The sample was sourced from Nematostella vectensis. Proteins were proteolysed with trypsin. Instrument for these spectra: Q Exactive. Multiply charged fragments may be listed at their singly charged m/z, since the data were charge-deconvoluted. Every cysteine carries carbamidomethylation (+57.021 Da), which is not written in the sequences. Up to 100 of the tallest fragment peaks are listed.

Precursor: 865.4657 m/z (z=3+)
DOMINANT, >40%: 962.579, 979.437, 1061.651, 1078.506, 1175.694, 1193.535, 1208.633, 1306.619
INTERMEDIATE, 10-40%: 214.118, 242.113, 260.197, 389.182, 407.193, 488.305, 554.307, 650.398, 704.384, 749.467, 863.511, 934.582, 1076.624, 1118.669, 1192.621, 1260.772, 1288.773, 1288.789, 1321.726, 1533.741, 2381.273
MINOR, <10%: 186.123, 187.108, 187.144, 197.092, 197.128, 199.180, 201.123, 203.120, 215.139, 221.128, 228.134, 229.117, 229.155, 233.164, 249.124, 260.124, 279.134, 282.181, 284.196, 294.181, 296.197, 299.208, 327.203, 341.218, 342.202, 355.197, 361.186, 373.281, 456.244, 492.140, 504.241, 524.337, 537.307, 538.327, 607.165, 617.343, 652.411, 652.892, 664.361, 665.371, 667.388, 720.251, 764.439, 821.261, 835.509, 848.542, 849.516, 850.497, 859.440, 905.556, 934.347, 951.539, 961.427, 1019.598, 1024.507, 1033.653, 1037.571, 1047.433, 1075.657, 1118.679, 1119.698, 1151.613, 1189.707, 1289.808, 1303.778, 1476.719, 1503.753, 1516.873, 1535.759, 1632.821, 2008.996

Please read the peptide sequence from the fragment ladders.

Converting the precursor at m/z 865.4657 (3+) to neutral mass gives 2593.375 Da.

In the y series, reading runs from the C-terminus and begins at water plus a proton (19.018):
y2 260.197: +241.179 = a gap, perhaps K + L/I
y3 373.281: +113.084 = L/I
y4 488.305: +115.024 = D
y5 617.343: +129.038 = E
y6 704.384: +87.041 = S
y8 979.437: +275.053 = a gap, perhaps C(+57.02) + D
y9 1078.506: +99.069 = V
y10 1193.535: +115.029 = D
y11 1306.619: +113.084 = L/I
y13 1476.719: +170.100 = a gap, perhaps A + V, or G + L/I
y14 1533.741: +57.022 = G
y15 1632.821: +99.080 = V
y? 2381.273: +748.452 = residues not identified by this step
Interval from the last y ion to the full peptide (MH+): 213.11 = a gap, perhaps G + R, or N + V

Reading the b ions from the N-terminus, with a proton (1.007) as the start:
b2 214.118: +213.111 = a gap, perhaps G + R, or N + V
b? 554.307: +340.189 = residues not identified by this step
b? 667.388: +113.081 = L/I
b? 764.439: +97.051 = P
b? 863.511: +99.072 = V
b? 962.579: +99.068 = V
b? 1061.651: +99.072 = V
b? 1118.669: +57.018 = G
b? 1175.694: +57.025 = G
b? 1288.773: +113.079 = L/I
b? 1516.873: +228.100 = a gap, perhaps D + L/I, or E + V, or M + P, or N + N

From these steps alone: [213.111 Da][340.189 Da]LPVVVGGLLDV[275.053 Da]SEDL[241.179 Da]. Read L as L or I.

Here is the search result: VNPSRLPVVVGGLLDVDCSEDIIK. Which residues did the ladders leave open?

The gap of 213.111 is VN, calculated 213.111.
The gap of 340.189 is PSR, calculated 340.186.
The gap of 275.053 is DC(cam), calculated 275.058.
The gap of 241.179 is IK, calculated 241.179.
Its calculated mass is 2593.379 Da, and the precursor gives 2593.375.

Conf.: 0.99
Fragment matches:
962.579	b9
1193.535	y10
1175.694	b12
979.437	y8
1306.619	y11
1061.651	b10
1078.506	y9
2381.273	y22
863.511	b8
214.118	b2
1533.741	y14
1260.772	a13
1288.773	b13
934.582	a9
1118.669	b11
554.307	b5
260.197	y2
704.384	y6
488.305	y4
650.398	int(PSRLPV)
667.388	b6
1476.719	y13
1516.873	b15
228.134	int(GGL)
197.092	b2-NH3
373.281	y3
617.343	y5
1632.821	y15
229.117	int(LD)
197.128	int(PV)
492.140	int(DCSE)
186.123	a2
201.123	int(LD-CO)
296.197	int(PVV)
961.427	y8-H2O
835.509	a8
187.144	y3^2+
284.196	int(GLL)
327.203	int(VGGL)
341.218	int(GGLL)
1033.653	a10
764.439	b7
342.202	int(LLD)